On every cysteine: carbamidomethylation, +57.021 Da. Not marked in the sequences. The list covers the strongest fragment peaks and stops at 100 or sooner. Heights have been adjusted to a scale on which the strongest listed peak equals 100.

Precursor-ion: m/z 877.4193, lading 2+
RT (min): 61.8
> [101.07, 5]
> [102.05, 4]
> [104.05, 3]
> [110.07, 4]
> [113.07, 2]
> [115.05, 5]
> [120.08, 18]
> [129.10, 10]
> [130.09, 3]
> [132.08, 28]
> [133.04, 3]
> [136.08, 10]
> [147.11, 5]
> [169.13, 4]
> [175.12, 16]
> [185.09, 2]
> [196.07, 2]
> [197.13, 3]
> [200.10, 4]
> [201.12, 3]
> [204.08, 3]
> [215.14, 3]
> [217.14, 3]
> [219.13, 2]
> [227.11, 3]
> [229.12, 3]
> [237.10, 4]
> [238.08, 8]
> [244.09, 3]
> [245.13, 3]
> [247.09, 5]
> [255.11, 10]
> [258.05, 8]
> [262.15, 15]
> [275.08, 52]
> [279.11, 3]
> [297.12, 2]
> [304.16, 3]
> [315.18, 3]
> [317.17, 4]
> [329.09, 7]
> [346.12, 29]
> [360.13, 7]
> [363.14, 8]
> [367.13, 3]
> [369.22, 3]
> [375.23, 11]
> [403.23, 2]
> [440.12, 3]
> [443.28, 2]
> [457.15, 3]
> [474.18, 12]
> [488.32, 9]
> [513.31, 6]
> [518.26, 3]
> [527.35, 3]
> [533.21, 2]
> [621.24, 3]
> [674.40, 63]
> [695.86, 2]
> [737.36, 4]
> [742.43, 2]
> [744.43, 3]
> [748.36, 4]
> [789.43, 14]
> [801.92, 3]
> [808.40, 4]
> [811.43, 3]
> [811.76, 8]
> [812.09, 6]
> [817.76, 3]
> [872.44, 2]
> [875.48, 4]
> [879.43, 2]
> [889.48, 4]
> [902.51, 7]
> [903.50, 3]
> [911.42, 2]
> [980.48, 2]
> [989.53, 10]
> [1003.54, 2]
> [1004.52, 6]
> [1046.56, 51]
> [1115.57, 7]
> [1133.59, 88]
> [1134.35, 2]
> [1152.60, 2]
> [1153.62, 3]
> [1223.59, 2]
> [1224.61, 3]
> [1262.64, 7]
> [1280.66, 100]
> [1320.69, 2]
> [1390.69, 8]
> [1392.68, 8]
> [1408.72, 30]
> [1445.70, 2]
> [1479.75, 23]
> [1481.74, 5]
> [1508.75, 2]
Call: NCAQFSGSLDWLISR [very high]
Monoisotopic mass: 1752.8254 Da
Mass error: -0.7 ppm
Share of listed intensity explained: 68%
Backbone bonds with an ion: 13 of 14
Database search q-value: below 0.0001
Residues the ladder does not order: N1-C2
Ions assigned: y11 at 1280.66, y10 at 1133.59, y5 at 674.40, b2 at 275.08, y9 at 1046.56, y12 at 1408.72, b3 at 346.12, y13 at 1479.75, imm F at 120.08, y1 at 175.12, y2 at 262.15, y6 at 789.43, b4 at 474.18, y3 at 375.23, y8 at 989.53, y4 at 488.32, b2-NH3 at 258.05, y7 at 902.51, b3-NH3 at 329.09, internal CAQ at 360.13, y10-H2O at 1115.57, a2 at 247.09, imm Q at 101.07, internal AQ at 200.10, imm C(cam) at 133.04, b5 at 621.24, y2-NH3 at 245.13, internal SL at 201.12, b4-NH3 at 457.15, internal LD at 229.12, y12-H2O++ at 695.86

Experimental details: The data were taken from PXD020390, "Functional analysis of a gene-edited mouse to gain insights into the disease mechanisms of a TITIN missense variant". organism=Mus musculus. The sample: material: heart. The proteins had been digested by trypsin. The instrument used was Q Exactive.